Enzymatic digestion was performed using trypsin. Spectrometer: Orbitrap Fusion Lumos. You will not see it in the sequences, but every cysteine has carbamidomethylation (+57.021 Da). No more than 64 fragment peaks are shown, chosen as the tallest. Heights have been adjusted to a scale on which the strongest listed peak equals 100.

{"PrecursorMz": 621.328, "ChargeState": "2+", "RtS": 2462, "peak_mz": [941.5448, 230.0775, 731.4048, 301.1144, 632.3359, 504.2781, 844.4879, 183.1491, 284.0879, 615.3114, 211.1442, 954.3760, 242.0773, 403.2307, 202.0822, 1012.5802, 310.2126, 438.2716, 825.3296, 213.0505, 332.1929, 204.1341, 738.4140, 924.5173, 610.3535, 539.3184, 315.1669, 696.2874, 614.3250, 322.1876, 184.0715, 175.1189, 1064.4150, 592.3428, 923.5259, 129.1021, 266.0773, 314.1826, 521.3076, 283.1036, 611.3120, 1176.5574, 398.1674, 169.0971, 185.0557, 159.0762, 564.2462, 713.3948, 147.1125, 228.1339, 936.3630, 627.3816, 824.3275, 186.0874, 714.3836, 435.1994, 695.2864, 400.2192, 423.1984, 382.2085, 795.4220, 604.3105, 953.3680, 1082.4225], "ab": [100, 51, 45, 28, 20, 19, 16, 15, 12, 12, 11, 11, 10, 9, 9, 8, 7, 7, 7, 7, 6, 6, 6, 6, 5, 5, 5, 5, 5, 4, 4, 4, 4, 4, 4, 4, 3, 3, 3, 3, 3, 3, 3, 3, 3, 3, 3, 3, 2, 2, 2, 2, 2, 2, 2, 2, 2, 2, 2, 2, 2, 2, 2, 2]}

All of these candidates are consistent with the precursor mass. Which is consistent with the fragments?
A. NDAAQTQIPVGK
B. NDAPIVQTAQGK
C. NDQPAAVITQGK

It is B, NDAPIVQTAQGK.

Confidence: 99%
Peak assignments:
* 941.5448 = y9
* 230.0775 = b2
* 731.4048 = y7
* 301.1144 = b3
* 632.3359 = y6
* 504.2781 = y5
* 844.4879 = y8
* 183.1491 = internal PI-CO
* 284.0879 = b3-NH3
* 615.3114 = y6-NH3
* 211.1442 = internal PI
* 403.2307 = y4
* 202.0822 = a2
* 1012.5802 = y10
* 310.2126 = internal PIV
* 438.2716 = internal PIVQ
* 213.0505 = b2-NH3
* 332.1929 = y3
* 204.1341 = y2
* 924.5173 = y9-NH3
* 610.3535 = internal PIVQTA
* 539.3184 = internal PIVQT
* 315.1669 = y3-NH3
* 614.3250 = y6-H2O
* 923.5259 = y9-H2O
* 129.1021 = y1-H2O
* 314.1826 = y3-H2O
* 283.1036 = b3-H2O
* 398.1674 = b4
* 169.0971 = internal AP
* 713.3948 = y7-H2O
* 147.1125 = y1
* 228.1339 = internal VQ
* 186.0874 = internal QG
* 714.3836 = y7-NH3
* 400.2192 = internal VQTA